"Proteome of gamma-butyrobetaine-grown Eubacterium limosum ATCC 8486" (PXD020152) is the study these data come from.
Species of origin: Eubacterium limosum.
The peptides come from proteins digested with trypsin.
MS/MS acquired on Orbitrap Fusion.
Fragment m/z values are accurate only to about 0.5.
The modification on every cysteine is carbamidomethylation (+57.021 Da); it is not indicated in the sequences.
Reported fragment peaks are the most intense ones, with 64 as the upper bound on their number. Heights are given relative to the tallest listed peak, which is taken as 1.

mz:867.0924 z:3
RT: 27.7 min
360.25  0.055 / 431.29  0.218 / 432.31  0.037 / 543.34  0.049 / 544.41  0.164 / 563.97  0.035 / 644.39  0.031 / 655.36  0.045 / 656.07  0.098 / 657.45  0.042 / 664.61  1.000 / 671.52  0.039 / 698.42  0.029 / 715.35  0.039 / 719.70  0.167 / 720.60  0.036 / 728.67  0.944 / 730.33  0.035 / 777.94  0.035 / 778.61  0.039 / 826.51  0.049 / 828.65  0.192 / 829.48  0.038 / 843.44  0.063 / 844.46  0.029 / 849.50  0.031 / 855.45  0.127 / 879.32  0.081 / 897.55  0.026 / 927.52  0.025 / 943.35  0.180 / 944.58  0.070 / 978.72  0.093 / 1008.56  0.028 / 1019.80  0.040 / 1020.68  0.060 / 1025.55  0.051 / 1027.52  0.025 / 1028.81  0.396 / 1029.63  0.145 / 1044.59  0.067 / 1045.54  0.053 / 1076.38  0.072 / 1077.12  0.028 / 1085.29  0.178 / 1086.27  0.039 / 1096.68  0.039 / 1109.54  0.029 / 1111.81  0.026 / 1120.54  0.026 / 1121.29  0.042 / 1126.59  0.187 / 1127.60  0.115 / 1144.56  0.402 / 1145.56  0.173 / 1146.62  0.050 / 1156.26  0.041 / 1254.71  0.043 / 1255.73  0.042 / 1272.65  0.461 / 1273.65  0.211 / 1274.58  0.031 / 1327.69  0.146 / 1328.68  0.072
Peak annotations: y3 360.25 | y4 431.29 | y4 M+1 432.31 | b5 543.34 | y5 544.41 | b6 644.39 | y6 657.45 | y13++ 664.61 | b7-NH3 698.42 | b7 715.35 | y14++ 728.67 | y15++ 777.94 | y16++ or y8 828.65 | b8 843.44 | b8 M+1 844.46 | y17++ 879.32 | b9-NH3 927.52 | y18++ or y9 943.35 | y19++ 978.72 | b20++ or y20++ 1028.81 | y10 1044.59 | b21++ 1085.29 | b22++ 1120.54 | b11-H2O 1126.59 | b11 1144.56 | b11 M+1 1145.56 | b23++ 1156.26 | b12 1272.65 | b12 M+1 1273.65 | y13 1327.69 | y13 M+1 1328.68
Best candidate: EGNEITAQTTVQPGETDGNLIAANR, probability 99%
Modified residues: none; Formula: C106H175N33O43; Calculated mass: 2598.2522 Da; Intensity explained: 76%; Backbone bonds with an ion: 13 of 24; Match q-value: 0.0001; Residues whose order the peaks leave open: E1-I5, P13-E15, T16-N19, N24-R25